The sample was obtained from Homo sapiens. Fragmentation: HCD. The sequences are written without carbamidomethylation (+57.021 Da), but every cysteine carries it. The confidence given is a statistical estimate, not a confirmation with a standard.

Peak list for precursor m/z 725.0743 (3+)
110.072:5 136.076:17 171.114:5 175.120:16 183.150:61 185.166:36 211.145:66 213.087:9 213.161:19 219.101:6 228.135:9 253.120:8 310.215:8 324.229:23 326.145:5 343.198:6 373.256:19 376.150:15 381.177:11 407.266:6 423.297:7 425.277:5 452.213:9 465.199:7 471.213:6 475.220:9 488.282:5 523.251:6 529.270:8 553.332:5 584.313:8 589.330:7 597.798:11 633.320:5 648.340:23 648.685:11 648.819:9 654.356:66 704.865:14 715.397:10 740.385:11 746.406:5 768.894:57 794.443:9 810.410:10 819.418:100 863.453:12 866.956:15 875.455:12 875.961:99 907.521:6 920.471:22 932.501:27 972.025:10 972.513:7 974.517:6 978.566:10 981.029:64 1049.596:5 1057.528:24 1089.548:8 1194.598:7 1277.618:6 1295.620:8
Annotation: 819.418: y_15^2+; 875.961: y_16^2+; 654.356: y_18^3+; 211.145: internal LP; 981.029: y_18^2+; 183.150: internal LP-CO; 768.894: y_14^2+; 185.166: a_2; 932.501: y_17^2+; 1057.528: y_9; 324.229: internal LPL; 920.471: y_8; 213.161: b_2; 373.256: y_3; 175.120: y_1; 866.956: y_16-H2O^2+; 704.865: y_12^2+; 863.453: y_7; 740.385: y_13^2+; 597.798: y_10^2+; 810.410: y_15-H2O^2+; 972.025: y_18-H2O^2+; 310.215: b_3; 529.270: y_9^2+; 972.513: y_18-NH3^2+; 1194.598: y_10; 589.330: y_5; 423.297: b_4; 1277.618: y_11-H2O; 343.198: internal LTGA; 553.332: internal PLLTGA; 425.277: internal PLLT; 110.072: immonium H; 488.282: y_4
Best hit: VLPLLTGAITHHGHHTDVVR - 99%
Modifications: none | Calculated mass: 2172.1916 Da | Precursor mass error: +4.4 ppm | Intensity explained: 76% | Bond coverage: 15 of 19 | Protein match: Armadillo repeat-containing protein 6 (ARMC6, Q6NXE6) | Position in protein: 221-240 | Protein's organism: Homo sapiens